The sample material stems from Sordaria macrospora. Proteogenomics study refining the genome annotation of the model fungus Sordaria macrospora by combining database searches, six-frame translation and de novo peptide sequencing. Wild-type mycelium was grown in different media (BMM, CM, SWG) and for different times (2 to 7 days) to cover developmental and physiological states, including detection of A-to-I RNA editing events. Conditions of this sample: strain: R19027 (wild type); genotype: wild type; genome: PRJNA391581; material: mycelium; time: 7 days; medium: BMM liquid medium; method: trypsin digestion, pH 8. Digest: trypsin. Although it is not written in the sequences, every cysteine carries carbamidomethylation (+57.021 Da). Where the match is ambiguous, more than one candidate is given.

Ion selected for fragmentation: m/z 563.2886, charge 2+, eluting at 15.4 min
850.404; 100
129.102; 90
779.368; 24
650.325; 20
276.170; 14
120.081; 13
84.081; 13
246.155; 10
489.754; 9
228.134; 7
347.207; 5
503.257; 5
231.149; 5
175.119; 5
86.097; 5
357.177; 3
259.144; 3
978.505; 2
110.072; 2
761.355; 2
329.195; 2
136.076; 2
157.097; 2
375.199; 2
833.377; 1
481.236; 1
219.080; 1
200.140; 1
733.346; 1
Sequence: FKAEFQEAR [secure, 99%]
Calculated mass: 1124.5615 Da | Precursor mass error: +1.1 ppm | Intensity explained: 66% | Cleavages seen: 8 of 8 | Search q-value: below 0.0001 | Precursor neutral mass: 1124.563 Da
Peak assignments: 175.119 y1+; 246.155 y2+; 375.199 y3+; 503.257 y4+; 650.325 y5+; 779.368 y6+; 850.404 y7+; 978.505 y8+; 489.754 y8++; 276.170 b2+; 347.207 b3+; 761.355 y6-H2O+; 833.377 y7-NH3+; 481.236 y8-NH3++; 259.144 b2-NH3+; 329.195 b3-H2O+; 200.140 int KA; 84.081 imm. K-NH3; 120.081 imm. F